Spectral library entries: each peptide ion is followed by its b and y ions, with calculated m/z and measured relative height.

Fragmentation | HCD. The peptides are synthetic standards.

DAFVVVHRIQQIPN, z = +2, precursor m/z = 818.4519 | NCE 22
230.114 / 30 <y2>
334.140 / 4 <b3>
343.198 / 5 <y3>
433.208 / 6 <b4>
471.256 / 1 <y4>
532.277 / 6 <b5>
599.315 / 3 <y5>
602.352 / 3 <y10²⁺>
631.345 / 2 <b6>
647.357 / 19 <b11²⁺>
651.886 / 2 <y11²⁺>
703.899 / 100 <b12²⁺>
725.420 / 1 <y12²⁺>
752.425 / 8 <b13²⁺>
760.938 / 3 <y13²⁺>
768.404 / 3 <b7>
868.500 / 5 <y7>
924.505 / 2 <b8>
1005.559 / 7 <y8>
1037.589 / 6 <b9>
1104.627 / 5 <y9>
1165.648 / 4 <b10>
1203.696 / 4 <y10>
1293.706 / 2 <b11>
1406.790 / 16 <b12>

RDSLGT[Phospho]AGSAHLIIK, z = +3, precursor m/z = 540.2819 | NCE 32
147.113 / 100 <y1>
260.197 / 50 <y2>
312.216 / 22 <y5²⁺>
347.734 / 15 <y6²⁺>
359.167 / 17 <b3>
373.281 / 26 <y3>
391.250 / 16 <y7²⁺>
419.761 / 18 <y8²⁺>
455.279 / 12 <y9²⁺>
472.251 / 30 <b4>
486.365 / 33 <y4>
529.273 / 55 <b5>
567.240 / 21 <b11²⁺>
623.424 / 47 <y5>
623.782 / 19 <b12²⁺>
694.461 / 34 <y6>
781.493 / 32 <y7>
838.515 / 80 <y8>
909.552 / 8 <y9>

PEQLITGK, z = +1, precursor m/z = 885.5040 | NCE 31
147.113 / 3 <y1>
204.134 / 5 <y2>
227.103 / 13 <b2>
305.182 / 16 <y3>
355.161 / 86 <b3>
418.266 / 20 <y4>
468.245 / 100 <b4>
531.350 / 11 <y5>
581.329 / 29 <b5>
659.409 / 8 <y6>
682.377 / 11 <b6>
788.451 / 4 <y7>

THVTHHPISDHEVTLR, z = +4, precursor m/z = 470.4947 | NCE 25
175.119 / 11 <y1>
195.129 / 1 <y3²⁺>
239.114 / 37 <b2>
244.663 / 1 <y4²⁺>
288.203 / 5 <y2>
288.648 / 2 <b5²⁺>
309.184 / 1 <y5²⁺>
338.182 / 12 <b3>
357.178 / 46 <b6²⁺>
377.714 / 10 <y6²⁺>
389.251 / 25 <y3>
389.544 / 44 <y10³⁺>
421.539 / 26 <b11³⁺>
435.227 / 33 <y7²⁺>
439.230 / 4 <b4>
462.246 / 18 <b8²⁺>
464.553 / 45 <b12³⁺>
478.743 / 12 <y8²⁺>
480.916 / 7 <y12³⁺>
488.319 / 33 <y4>
497.576 / 10 <b13³⁺>
514.599 / 17 <y13³⁺>
535.285 / 6 <y9²⁺>
547.622 / 78 <y14³⁺>
563.275 / 17 <b10²⁺>
576.289 / 22 <b5>
583.812 / 100 <y10²⁺>
617.362 / 18 <y5>
631.805 / 7 <b11²⁺>
652.341 / 6 <y11²⁺>
696.326 / 3 <b12²⁺>
713.348 / 7 <b6>
754.421 / 2 <y6>
956.480 / 4 <y8>